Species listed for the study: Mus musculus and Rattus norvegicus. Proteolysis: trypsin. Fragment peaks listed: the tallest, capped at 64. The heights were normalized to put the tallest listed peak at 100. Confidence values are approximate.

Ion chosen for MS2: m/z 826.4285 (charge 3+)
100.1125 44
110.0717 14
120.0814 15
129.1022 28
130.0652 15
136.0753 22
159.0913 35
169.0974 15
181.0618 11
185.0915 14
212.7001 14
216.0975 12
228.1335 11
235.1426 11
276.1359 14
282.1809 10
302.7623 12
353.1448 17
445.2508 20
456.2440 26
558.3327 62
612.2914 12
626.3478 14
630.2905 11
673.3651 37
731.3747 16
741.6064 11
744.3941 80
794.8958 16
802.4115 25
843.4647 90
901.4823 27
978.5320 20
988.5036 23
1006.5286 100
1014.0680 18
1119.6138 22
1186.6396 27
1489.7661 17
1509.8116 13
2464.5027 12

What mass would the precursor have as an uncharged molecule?
2476.264 Da, the result of (m/z minus 1.00728) times 3.

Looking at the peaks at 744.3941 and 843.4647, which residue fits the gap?
Difference 99.0706, in line with valine (V) (residue mass 99.0684).

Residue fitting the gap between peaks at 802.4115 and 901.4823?
Measured gap 99.0708 versus residue mass 99.0684: a match to valine (V).

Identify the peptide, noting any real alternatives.
1. M(ox)KAPSSLAVSPDGTLYVADLGNVR (confident)

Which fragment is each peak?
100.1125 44 none
110.0717 14 none
120.0814 15 none
129.1022 28 none
130.0652 15 none
136.0753 22 Y immonium
159.0913 35 none
169.0974 15 AP internal
181.0618 11 none
185.0915 14 PS internal
212.7001 14 none
216.0975 12 none
228.1335 11 none
235.1426 11 none
276.1359 14 b2
282.1809 10 none
302.7623 12 none
353.1448 17 none
445.2508 20 y4
456.2440 26 PSSLA internal
558.3327 62 y5
612.2914 12 none
626.3478 14 none
630.2905 11 none
673.3651 37 y6
731.3747 16 b7
741.6064 11 none
744.3941 80 y7
794.8958 16 none
802.4115 25 b8
843.4647 90 y8
901.4823 27 b9
978.5320 20 none
988.5036 23 b10
1006.5286 100 y9
1014.0680 18 none
1119.6138 22 y10
1186.6396 27 none
1489.7661 17 y14
1509.8116 13 none
2464.5027 12 none

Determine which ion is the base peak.
The identity of the m/z 1006.5286 peak is y9: the last 9 residues (YVADLGNVR), charge 1+.